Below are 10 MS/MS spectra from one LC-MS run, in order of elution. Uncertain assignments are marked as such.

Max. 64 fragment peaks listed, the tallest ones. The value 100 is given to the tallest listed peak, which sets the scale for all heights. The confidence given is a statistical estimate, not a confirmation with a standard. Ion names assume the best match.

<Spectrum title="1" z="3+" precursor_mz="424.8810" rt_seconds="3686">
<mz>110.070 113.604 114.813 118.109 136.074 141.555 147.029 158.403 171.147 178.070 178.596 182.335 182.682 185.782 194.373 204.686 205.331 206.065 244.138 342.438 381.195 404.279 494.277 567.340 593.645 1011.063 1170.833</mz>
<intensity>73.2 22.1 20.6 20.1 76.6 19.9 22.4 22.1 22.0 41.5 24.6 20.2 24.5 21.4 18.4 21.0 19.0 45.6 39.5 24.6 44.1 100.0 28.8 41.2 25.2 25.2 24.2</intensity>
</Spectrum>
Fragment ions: {"b1 +[TMTpro]-V": 404.279, "b2 +Y": 567.340, "y2-H3PO4": 244.138, "y3-H3PO4": 381.195, "y4-H3PO4": 494.277, "Imm-H": 110.070, "Imm-Y": 136.074}
Call: [TMTpro]-VYNIHS[Phospho]R (99%)
Matched intensity: 45% | Order taken from the database: N3-R7

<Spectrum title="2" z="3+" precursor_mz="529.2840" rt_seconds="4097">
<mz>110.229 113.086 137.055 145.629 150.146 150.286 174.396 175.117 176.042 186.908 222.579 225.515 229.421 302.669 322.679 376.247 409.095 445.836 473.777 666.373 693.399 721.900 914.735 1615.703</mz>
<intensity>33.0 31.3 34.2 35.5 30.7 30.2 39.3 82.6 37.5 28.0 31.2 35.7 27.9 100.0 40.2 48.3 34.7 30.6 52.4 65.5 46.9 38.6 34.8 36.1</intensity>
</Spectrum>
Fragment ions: {"y1 +R": 175.117, "y7": 693.399, "y9 2+ +PR": 473.777, "b1 +[TMTpro]-A": 376.247}
Call: [TMTpro]-APS[Phospho]PRPGPGPLR (90%)
Matched intensity: 23% | Order taken from the database: P2-S3, P4-R5, P6-L11

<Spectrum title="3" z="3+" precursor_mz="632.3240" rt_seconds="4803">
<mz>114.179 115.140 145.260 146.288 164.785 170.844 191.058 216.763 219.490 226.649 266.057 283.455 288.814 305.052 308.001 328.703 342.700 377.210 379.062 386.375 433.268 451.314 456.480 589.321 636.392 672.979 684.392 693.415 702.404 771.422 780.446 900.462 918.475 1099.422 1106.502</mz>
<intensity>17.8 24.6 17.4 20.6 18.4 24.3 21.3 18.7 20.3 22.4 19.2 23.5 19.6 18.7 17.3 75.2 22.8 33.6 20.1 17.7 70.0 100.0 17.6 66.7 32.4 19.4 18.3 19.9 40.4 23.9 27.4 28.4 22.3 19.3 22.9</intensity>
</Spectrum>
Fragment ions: {"y1 +K[TMTpro]": 451.314, "y3 +GQ": 636.392, "y4 +G": 693.415, "y5 +S": 780.446, "b1 +[TMTpro]-Q": 433.268, "b3-H3PO4": 589.321, "b4-H3PO4": 702.404, "b6-H3PO4": 918.475}
Call: [TMTpro]-QSS[Phospho]LSEVSGGQK[TMTpro] (60%) or [TMTpro]-QS[Phospho]SLSEVSGGQK[TMTpro] (35%)

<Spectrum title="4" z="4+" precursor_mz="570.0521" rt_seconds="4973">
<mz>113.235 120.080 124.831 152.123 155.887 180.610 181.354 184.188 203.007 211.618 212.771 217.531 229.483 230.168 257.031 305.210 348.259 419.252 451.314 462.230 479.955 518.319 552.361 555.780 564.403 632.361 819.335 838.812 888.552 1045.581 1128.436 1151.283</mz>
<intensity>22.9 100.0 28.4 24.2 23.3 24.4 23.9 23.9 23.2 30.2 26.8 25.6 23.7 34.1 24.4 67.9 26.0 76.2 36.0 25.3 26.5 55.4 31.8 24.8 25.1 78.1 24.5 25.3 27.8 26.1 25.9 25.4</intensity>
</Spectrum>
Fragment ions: {"y1 +K[TMTpro]": 451.314, "y2 +T": 552.361, "b1 +[TMTpro]-N": 419.252, "b2 +V": 518.319, "b3 +N": 632.361, "Imm-F": 120.080, "whole tag": 305.210}
Call: [TMTpro]-NVNFAM[Oxidation]K[TMTpro]S[Phospho]ETK[TMTpro] (95%)
Matched intensity: 41% | Order taken from the database: F4-E9

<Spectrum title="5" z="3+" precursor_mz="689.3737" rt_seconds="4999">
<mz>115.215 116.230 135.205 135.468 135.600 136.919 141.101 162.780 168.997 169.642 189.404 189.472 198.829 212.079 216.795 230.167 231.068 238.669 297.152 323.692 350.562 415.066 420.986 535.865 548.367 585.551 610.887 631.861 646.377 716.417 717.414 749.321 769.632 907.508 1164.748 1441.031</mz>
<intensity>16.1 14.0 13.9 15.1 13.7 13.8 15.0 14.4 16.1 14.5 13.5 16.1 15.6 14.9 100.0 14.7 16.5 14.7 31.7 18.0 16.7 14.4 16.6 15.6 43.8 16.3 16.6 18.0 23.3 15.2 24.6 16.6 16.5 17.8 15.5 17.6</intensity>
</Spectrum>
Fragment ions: {"y2 +PK[TMTpro]": 548.367, "b4": 646.377, "b5 +A": 717.414}
Call: [TMTpro]-AQAAAPAS[Phospho]VPAQAPK[TMTpro] (60%)

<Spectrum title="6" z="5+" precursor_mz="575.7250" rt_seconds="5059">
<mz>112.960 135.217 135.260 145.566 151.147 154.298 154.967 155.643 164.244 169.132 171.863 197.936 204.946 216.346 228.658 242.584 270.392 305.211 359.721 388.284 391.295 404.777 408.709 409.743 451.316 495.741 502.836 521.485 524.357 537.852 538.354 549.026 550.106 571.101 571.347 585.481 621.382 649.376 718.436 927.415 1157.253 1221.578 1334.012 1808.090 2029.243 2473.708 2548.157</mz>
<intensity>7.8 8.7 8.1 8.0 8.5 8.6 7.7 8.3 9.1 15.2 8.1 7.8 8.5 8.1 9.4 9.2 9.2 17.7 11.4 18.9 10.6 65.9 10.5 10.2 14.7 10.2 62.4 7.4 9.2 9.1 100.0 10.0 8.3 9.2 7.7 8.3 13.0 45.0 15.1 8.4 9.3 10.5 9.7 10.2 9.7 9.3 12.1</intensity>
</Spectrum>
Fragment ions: {"y1 +K[TMTpro]": 451.316, "y4 2+ +PST[Phospho]": 408.709, "b2 2+ +[TMTpro]-AK[TMTpro]": 404.777, "b4 2+ +PV": 502.836, "b5 2+ +A": 538.354, "y3-H3PO4": 621.382, "y4-H3PO4": 718.436, "y4-H3PO4 2+": 359.721, "whole tag": 305.211}
Call: [TMTpro]-AK[TMTpro]PVAPVSSK[TMTpro]T[Phospho]PST[Phospho]K[TMTpro] (30%) or [TMTpro]-AK[TMTpro]PVAPVSSK[TMTpro]T[Phospho]PS[Phospho]TK[TMTpro] (25%) or [TMTpro]-AK[TMTpro]PVAPVS[Phospho]SK[TMTpro]TPST[Phospho]K[TMTpro] (10%) or [TMTpro]-AK[TMTpro]PVAPVSS[Phospho]K[TMTpro]TPST[Phospho]K[TMTpro] (10%)

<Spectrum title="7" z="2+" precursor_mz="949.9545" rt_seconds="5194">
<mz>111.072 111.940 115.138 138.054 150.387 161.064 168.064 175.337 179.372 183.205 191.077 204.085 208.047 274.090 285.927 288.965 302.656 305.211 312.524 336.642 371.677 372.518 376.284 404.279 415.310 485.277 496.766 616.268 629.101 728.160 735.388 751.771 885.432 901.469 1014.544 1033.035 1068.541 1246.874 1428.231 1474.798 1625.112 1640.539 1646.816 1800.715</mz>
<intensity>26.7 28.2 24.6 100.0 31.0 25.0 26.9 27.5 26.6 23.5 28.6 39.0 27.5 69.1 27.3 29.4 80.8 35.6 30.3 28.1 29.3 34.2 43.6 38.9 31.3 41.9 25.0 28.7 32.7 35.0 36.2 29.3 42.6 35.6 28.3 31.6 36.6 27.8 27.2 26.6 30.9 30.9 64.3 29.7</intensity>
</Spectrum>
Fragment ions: {"y5": 485.277, "y9": 885.432, "b1 +[TMTpro]-V": 404.279, "a1": 376.284}
Call: [TMTpro]-VTNDIS[Phospho]PESSPGVGR (60%)

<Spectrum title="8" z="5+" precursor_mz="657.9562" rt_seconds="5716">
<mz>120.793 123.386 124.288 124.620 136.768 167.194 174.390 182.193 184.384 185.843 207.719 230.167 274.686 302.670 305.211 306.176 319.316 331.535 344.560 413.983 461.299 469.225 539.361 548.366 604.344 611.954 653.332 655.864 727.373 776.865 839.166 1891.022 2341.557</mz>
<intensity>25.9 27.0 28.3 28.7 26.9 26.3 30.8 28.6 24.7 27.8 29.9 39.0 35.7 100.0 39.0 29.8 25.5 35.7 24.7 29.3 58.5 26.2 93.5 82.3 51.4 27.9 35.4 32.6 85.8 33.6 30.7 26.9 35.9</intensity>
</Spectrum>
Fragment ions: {"y2 +PK[TMTpro]": 548.366, "y2 2+": 274.686, "y4 2+ +PK[TMTpro]": 539.361, "b6 2+": 653.332, "b6-H3PO4 2+": 604.344, "b8-H3PO4 2+": 727.373}
Call: [TMTpro]-GK[TMTpro]SES[Phospho]QMDITDINTPK[TMTpro]PK[TMTpro] (30%) or [TMTpro]-GK[TMTpro]S[Phospho]ESQMDITDINTPK[TMTpro]PK[TMTpro] (30%)

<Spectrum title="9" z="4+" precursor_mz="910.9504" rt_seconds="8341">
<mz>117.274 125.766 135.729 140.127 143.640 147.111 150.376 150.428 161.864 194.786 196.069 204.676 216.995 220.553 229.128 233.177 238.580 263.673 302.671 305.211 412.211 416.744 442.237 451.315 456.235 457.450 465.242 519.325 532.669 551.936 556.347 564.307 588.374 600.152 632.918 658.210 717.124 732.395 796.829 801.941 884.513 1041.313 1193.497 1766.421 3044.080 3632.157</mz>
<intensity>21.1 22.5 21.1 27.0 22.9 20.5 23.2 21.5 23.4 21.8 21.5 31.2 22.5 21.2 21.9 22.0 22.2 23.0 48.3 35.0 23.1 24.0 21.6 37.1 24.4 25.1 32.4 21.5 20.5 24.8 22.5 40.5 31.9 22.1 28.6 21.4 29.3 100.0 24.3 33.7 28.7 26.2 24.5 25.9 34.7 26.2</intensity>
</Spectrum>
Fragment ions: {"y1 +K[TMTpro]": 451.315, "y2 +H": 588.374, "y11 2+": 801.941, "b1 +[TMTpro]-C[Carbamidomethyl]": 465.242, "b2 +V": 564.307, "b4 +PA": 732.395, "whole tag": 305.211}
Call: [TMTpro]-C[Carbamidomethyl]VPAPGAGASGGTS[Phospho]PSATQPNPAVFIFEHK[TMTpro] (30%) or [TMTpro]-C[Carbamidomethyl]VPAPGAGAS[Phospho]GGTSPSATQPNPAVFIFEHK[TMTpro] (10%) or [TMTpro]-C[Carbamidomethyl]VPAPGAGASGGTSPS[Phospho]ATQPNPAVFIFEHK[TMTpro] (10%) or [TMTpro]-C[Carbamidomethyl]VPAPGAGASGGT[Phospho]SPSATQPNPAVFIFEHK[TMTpro] (5%)

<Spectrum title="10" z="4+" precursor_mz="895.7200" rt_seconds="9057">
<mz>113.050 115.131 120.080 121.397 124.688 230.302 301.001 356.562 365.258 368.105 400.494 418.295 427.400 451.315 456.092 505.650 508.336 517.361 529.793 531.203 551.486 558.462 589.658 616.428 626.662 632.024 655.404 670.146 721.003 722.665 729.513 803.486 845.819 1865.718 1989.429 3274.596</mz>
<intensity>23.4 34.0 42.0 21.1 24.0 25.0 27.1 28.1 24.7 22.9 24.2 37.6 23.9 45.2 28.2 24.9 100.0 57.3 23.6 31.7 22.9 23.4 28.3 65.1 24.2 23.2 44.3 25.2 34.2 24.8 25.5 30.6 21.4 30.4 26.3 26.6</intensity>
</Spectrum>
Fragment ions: {"y1 +K[TMTpro]": 451.315, "y2 +G": 508.336, "y3 +F": 655.404, "b1 +[TMTpro]-I": 418.295, "b2 +V": 517.361, "b3 +V": 616.428, "b4 +L": 729.513, "b11 2+": 803.486, "Imm-F": 120.080}
Call: [TMTpro]-IVVLGDGASGK[TMTpro]TSLTTC[Carbamidomethyl]FAQET[Phospho]FGK[TMTpro] (30%) or [TMTpro]-IVVLGDGASGK[TMTpro]TS[Phospho]LTTC[Carbamidomethyl]FAQETFGK[TMTpro] (20%) or [TMTpro]-IVVLGDGASGK[TMTpro]TSLT[Phospho]TC[Carbamidomethyl]FAQETFGK[TMTpro] (15%) or [TMTpro]-IVVLGDGASGK[TMTpro]TSLTT[Phospho]C[Carbamidomethyl]FAQETFGK[TMTpro] (15%)

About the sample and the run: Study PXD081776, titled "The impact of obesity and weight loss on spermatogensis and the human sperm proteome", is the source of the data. The origin of the sample is Homo sapiens. The protein sample was treated with trypsin for digestion. Fragment spectra were generated by HCD and measured on Q Exactive.